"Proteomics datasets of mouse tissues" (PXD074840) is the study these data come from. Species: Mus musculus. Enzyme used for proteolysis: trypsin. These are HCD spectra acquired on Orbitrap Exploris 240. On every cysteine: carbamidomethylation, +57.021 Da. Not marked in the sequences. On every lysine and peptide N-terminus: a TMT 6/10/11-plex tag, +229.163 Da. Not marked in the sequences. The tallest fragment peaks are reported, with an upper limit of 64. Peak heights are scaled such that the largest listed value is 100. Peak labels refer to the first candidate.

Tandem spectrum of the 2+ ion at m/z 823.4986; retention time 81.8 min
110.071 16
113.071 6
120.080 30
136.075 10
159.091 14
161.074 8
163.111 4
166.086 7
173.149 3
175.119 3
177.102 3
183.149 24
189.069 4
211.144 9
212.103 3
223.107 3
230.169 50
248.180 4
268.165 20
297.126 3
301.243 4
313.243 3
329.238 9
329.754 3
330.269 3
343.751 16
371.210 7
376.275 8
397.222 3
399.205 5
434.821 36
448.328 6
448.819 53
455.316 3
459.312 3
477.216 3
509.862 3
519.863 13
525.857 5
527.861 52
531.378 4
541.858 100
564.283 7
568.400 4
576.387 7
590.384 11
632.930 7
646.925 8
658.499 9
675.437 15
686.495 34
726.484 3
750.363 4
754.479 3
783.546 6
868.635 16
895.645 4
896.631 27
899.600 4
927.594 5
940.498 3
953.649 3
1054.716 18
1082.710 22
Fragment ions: 166.086 is y1, 297.126 is y2, 564.283 is y5, 750.363 is y6, 329.238 is b1, 686.495 is b2, 783.546 is b3, 896.631 is b4, 1082.710 is b5, 541.858 is b5++, 590.384 is b6++, 646.925 is b7++, 675.437 is b8++, 301.243 is a1, 658.499 is a2, 868.635 is a4, 1054.716 is a5, 268.165 is int(PIG), 397.222 is int(PIW), 399.205 is int(PIGM), 568.400 is int(KPI), 754.479 is int(KPIW), 120.080 is immonium F, 159.091 is immonium W, 230.169 is tag ion
Rank 1: VKPIWPIGMF (almost certain, 99%)
Mods: only the fixed ones
Formula: C76[13C]8H130N14[15N]2O15S
Theoretical neutral mass: 1644.9831 Da
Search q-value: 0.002
Taxon: Mus musculus
Measured neutral mass: 1644.983 Da
Cleavage: one end was not made by the enzyme